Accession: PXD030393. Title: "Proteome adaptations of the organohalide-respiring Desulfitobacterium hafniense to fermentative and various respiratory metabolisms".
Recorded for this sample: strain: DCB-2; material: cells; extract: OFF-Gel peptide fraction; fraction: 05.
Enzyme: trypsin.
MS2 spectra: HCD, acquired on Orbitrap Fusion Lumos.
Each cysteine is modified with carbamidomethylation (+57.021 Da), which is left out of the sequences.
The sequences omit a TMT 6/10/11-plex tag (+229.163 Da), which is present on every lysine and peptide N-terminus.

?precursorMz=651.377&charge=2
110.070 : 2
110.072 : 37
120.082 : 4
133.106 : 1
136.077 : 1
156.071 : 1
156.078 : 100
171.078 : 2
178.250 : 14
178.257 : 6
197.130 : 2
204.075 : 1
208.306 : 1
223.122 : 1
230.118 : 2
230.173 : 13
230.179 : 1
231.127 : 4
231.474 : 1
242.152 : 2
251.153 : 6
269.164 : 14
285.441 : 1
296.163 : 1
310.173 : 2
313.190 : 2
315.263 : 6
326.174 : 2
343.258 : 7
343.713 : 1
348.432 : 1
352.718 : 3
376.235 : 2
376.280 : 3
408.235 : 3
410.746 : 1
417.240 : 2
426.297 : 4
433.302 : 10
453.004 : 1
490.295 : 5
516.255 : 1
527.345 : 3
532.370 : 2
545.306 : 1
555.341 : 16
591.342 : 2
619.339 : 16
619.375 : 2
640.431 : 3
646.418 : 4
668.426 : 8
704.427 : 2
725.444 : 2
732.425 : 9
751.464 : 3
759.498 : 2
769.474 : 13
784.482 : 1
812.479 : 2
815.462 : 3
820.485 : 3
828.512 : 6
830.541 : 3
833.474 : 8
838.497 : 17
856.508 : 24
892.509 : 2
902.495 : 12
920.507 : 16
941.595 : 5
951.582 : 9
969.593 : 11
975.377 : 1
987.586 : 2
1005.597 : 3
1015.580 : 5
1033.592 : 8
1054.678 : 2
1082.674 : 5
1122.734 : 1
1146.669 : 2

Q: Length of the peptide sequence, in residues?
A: Number of residues: 9.

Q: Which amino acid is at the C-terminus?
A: H (histidine).

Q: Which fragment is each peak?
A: 110.072 is imm. H | 156.078 is y1 | 230.173 is intact tag | 251.153 is y2-H2O | 269.164 is y2 | 315.263 is a1 | 343.258 is b1 | 426.297 is b2-CH4SO | 490.295 is b2 | 555.341 is b3-CH4SO | 591.342 is a3 | 619.339 is b3 | 619.375 is precursor-CH4SO^2 | 668.426 is b4-CH4SO | 704.427 is a4 | 732.425 is b4 | 769.474 is b5-CH4SO | 815.462 is b5-H2O | 833.474 is b5 | 856.508 is b6-CH4SO | 892.509 is a6 | 902.495 is b6-H2O | 920.507 is b6 | 969.593 is b7-CH4SO | 1005.597 is a7 | 1015.580 is b7-H2O | 1033.592 is b7 | 1082.674 is b8-CH4SO | 1146.669 is b8

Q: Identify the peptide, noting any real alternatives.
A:
  LM(+15.99)EITSLLH - very high, 99%

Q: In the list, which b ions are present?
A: b1, b2, b3, b4, b5, b6, b7 and b8.